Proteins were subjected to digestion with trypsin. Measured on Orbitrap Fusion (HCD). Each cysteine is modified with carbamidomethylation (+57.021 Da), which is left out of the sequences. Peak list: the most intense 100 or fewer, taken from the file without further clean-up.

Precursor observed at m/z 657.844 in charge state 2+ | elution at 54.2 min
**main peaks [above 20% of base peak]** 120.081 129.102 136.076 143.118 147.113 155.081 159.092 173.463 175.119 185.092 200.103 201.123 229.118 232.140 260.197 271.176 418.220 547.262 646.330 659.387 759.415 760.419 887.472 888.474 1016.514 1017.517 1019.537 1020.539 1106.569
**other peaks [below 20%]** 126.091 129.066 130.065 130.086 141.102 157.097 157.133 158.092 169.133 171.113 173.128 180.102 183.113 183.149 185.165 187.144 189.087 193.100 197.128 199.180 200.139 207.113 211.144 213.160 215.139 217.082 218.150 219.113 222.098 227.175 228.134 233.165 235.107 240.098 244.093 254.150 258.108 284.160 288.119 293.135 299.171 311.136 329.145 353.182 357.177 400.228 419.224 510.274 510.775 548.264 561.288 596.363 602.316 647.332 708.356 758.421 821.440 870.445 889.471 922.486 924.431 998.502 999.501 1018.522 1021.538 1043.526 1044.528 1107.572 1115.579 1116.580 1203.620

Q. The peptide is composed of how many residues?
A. 12 amino acid residues.

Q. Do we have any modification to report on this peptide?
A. No, none to report.

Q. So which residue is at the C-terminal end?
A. R, that is, arginine.

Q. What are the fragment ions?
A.
1016.514 y8
646.330 y5
759.415 y6
887.472 y7
200.103 b3
1017.517 y8 iso1
547.262 y4
159.092 imm. W
418.220 y3
175.119 y1
271.176 a4
232.140 y2
760.419 y6 iso1
888.474 y7 iso1
647.332 y5 iso1
129.066 b2
1115.579 y9
1018.522 y8 iso2
299.171 b4
870.445 y7-NH3
998.502 y8-H2O
228.134 internal GAV
548.264 y4 iso1
357.177 internal VEQ
999.501 y8-H2O iso1
1116.580 y9 iso1
889.471 y7 iso2
419.224 y3 iso1
158.092 y1-NH3

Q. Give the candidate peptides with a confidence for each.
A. AGAVEQLVEWGR
P(correct): 0.99

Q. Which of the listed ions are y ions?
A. y1, y2, y3, y4, y5, y6, y7, y8 and y9.

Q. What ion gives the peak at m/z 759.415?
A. The peak at m/z 759.415 is y6: the last 6 residues (LVEWGR), charge 1+.

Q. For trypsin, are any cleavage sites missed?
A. No missed sites.

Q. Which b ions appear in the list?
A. b2, b3 and b4.